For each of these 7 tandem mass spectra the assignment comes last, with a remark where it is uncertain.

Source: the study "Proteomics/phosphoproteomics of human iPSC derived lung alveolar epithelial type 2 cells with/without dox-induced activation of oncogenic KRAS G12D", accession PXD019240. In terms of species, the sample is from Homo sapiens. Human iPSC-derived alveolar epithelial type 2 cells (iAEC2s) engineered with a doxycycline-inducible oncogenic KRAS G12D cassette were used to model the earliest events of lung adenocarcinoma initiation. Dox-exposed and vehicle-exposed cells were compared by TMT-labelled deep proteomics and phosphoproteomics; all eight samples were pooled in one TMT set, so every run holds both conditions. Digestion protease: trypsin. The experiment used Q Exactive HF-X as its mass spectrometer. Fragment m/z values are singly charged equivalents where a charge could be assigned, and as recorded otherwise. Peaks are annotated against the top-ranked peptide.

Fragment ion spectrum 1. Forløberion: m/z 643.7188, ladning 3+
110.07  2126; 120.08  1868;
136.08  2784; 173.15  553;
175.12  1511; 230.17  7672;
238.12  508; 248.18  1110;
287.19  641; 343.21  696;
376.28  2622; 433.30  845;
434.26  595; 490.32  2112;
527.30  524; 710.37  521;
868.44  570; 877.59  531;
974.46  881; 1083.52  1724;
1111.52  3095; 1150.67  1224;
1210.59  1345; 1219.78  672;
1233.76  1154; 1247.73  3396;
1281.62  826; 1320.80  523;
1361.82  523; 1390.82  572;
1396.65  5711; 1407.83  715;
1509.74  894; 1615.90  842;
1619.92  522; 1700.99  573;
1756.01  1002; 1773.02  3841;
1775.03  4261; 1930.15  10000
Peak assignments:
y1 +K(+229.16) 376.28
y2 +G 433.30
y4 +SK(+229.16) 877.59
y8 1219.78
b1 +(+229.16)-G 287.19
b2 +F 434.26
b4 +FE 710.37
b6 +GT 868.44
imm(F) 120.08
whole tag 230.17
Proposed sequence: (+229.16)-GFFEGTIASK(+229.16)GK(+229.16)
Probability: 90%
Lower-ranked matches: n/a
Modifications: a TMT 6/10/11-plex tag on the N-terminus, a TMT 6/10/11-plex tag on K10 and a TMT 6/10/11-plex tag on K12
Precursor mass error: +0.3 ppm
Bonds covered: 7 of 11
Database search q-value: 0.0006
Precursor neutral mass: 1928.135 Da

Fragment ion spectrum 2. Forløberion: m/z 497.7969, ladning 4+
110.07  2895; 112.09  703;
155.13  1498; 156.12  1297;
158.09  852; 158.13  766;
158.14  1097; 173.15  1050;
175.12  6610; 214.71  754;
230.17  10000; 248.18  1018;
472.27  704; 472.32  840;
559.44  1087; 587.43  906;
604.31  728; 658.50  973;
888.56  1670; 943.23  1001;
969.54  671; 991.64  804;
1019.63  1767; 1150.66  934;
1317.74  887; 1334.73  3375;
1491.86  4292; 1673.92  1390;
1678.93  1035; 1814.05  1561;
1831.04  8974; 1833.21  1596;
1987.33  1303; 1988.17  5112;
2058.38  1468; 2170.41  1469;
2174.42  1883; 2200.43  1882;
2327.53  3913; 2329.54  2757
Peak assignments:
y1 +R 175.12
y6 969.54
b1 +(+229.16)-K(+229.16) 587.43
b5 1019.63
b10 1814.05
y1-NH3 158.09
a1 559.44
a2 658.50
a5 991.64
precursor 1988.17
imm(H) 110.07
imm(R-NH3) 112.09
whole tag 230.17
Proposed sequence: (+229.16)-K(+229.16)VFGEHK(+229.16)ANDR
Probability: 90%
Lower-ranked matches: n/a
Modifications: a TMT 6/10/11-plex tag on the N-terminus, a TMT 6/10/11-plex tag on K1 and a TMT 6/10/11-plex tag on K7
Precursor mass error: +0.7 ppm
Bonds covered: 3 of 10
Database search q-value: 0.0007
Precursor neutral mass: 1987.158 Da

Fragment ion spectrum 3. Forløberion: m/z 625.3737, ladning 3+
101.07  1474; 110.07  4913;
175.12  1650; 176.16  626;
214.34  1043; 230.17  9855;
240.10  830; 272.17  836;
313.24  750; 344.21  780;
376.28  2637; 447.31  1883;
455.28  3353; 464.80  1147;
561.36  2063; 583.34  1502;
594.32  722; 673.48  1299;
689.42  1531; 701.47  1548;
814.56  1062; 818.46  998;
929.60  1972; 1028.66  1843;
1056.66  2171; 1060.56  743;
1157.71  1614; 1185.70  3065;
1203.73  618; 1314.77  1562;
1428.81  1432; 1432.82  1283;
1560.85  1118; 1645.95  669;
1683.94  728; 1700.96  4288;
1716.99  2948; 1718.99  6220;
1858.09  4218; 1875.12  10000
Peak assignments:
y1 +K(+229.16) 376.28
y2 +A 447.31
y3 +N 561.36
y4 +Q 689.42
y5 +E 818.46
y7 +NQ 1060.56
b1 +(+229.16)-N 344.21
b2 +K(+229.16) 701.47
b3 +L 814.56
b4^2+ +N 464.80
b5 +Q 1056.66
b6 +E 1185.70
a2 673.48
a5 1028.66
a6 1157.71
imm(Q) 101.07
whole tag 230.17
Proposed sequence: (+229.16)-NK(+229.16)LNQEQNAK(+229.16)
Probability: 99%
Lower-ranked matches: n/a
Modifications: a TMT 6/10/11-plex tag on the N-terminus, a TMT 6/10/11-plex tag on K2 and a TMT 6/10/11-plex tag on K10
Precursor mass error: +0.1 ppm
Bonds covered: 9 of 9
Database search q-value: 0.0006
Precursor neutral mass: 1873.099 Da

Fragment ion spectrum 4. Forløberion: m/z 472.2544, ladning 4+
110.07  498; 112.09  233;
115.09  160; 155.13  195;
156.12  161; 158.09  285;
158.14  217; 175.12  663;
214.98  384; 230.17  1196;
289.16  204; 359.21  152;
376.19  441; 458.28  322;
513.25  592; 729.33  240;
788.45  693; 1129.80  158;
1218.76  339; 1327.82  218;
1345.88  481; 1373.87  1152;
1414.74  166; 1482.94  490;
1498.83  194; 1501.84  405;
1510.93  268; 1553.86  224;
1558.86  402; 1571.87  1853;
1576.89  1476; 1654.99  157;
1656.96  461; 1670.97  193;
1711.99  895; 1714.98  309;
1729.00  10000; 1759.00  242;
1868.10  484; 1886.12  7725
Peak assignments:
y1 +R 175.12
b1 +(+229.16)-E 359.21
b2 +V 458.28
y1-NH3 158.09
imm(H) 110.07
imm(R-NH3) 112.09
whole tag 230.17
Proposed sequence: (+229.16)-EVM(+15.99)GSK(+229.16)EPNAGHR
Probability: 65%
Lower-ranked matches: (+229.16)-EGFGRQSM(+15.99)SEK(+229.16)R (5%); something else (30%)
Another sequence also explains some of the peaks.
Precursor neutral mass: 1884.988 Da

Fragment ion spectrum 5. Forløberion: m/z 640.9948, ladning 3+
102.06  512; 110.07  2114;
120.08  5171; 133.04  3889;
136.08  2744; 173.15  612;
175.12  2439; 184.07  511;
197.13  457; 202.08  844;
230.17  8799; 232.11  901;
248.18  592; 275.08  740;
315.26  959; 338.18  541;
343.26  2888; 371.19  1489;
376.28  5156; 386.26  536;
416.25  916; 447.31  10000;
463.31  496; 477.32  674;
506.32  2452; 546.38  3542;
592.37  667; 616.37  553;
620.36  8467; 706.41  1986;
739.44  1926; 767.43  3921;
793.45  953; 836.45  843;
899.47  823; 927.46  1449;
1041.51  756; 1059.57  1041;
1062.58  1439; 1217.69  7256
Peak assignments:
y1 +K(+229.16) 376.28
y2 +A 447.31
y3 +V 546.38
y4 +C(+57.02) 706.41
y5 +S 793.45
b1 +(+229.16)-L 343.26
b2 +Y 506.32
b3 +N 620.36
b4 +F 767.43
b5 +C(+57.02) 927.46
b6 +N 1041.51
a1 315.26
a3 592.37
a4 739.44
a5 899.47
int. NS-H2O 184.07
int. NS 202.08
int. C(+57.02)N 275.08
imm(F) 120.08
imm(C(cam)) 133.04
imm(Y) 136.08
whole tag 230.17
Proposed sequence: (+229.16)-LYNFC(+57.02)NSSC(+57.02)VAK(+229.16)
Probability: 99%
Lower-ranked matches: n/a
Modifications: a TMT 6/10/11-plex tag on the N-terminus, carbamidomethylation on C5, carbamidomethylation on C9 and a TMT 6/10/11-plex tag on K12
Precursor mass error: -0.7 ppm
Bonds covered: 11 of 11
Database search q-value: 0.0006
Precursor neutral mass: 1919.963 Da

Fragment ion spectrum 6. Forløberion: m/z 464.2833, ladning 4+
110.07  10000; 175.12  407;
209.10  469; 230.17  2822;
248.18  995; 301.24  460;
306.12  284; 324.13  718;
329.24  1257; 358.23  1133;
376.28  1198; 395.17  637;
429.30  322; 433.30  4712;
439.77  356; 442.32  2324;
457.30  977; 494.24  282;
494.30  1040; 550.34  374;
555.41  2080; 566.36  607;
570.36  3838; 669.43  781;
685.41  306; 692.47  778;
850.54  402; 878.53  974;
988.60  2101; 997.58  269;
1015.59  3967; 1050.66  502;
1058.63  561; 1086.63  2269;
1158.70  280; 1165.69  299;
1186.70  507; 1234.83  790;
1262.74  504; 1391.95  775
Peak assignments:
y1 +K(+229.16) 376.28
y2 +G 433.30
y3 +H 570.36
y4 +V 669.43
b1 +(+229.16)-V 329.24
b2 +I 442.32
b3 +L 555.41
b4 +H 692.47
b6 +GE 878.53
b6^2+ 439.77
b7 +H 1015.59
b8 +A 1086.63
b7-H2O 997.58
a1 301.24
a6 850.54
a8 1058.63
int. HA 209.10
int. HGE-H2O 306.12
int. HGE 324.13
int. GEHA 395.17
imm(H) 110.07
whole tag 230.17
Proposed sequence: (+229.16)-VILHGEHAVVHGK(+229.16)
Probability: 99%
Lower-ranked matches: n/a
Modifications: a TMT 6/10/11-plex tag on the N-terminus and a TMT 6/10/11-plex tag on K13
Precursor mass error: -0.0 ppm
Bonds covered: 11 of 12
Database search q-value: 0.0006
Precursor neutral mass: 1853.104 Da

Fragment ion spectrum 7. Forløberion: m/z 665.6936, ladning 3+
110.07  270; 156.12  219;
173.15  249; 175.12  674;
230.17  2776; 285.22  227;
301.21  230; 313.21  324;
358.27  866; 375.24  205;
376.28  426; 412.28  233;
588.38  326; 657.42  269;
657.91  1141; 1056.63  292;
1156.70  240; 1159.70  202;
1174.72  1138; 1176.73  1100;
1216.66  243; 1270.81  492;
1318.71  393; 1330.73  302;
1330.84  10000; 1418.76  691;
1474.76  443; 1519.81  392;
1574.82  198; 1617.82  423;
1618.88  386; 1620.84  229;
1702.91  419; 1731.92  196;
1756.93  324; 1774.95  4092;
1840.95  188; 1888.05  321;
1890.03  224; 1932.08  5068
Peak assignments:
y1 +K(+229.16) 376.28
y4 +YC(+57.02)K(+229.16) 1056.63
y5 +C(+57.02) 1216.66
y7 +TT 1418.76
y8 +T 1519.81
y9 +V 1618.88
y1-H2O 358.27
b2-CH4SO 412.28
whole tag 230.17
Proposed sequence: (+229.16)-M(+15.99)VTTTC(+57.02)YC(+57.02)K(+229.16)K(+229.16)
Probability: 90%
Lower-ranked matches: n/a
Modifications: a TMT 6/10/11-plex tag on the N-terminus, oxidation on M1, carbamidomethylation on C6, carbamidomethylation on C8, a TMT 6/10/11-plex tag on K9 and a TMT 6/10/11-plex tag on K10
Precursor mass error: -0.9 ppm
Bonds covered: 6 of 9
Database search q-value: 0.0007
Precursor neutral mass: 1994.059 Da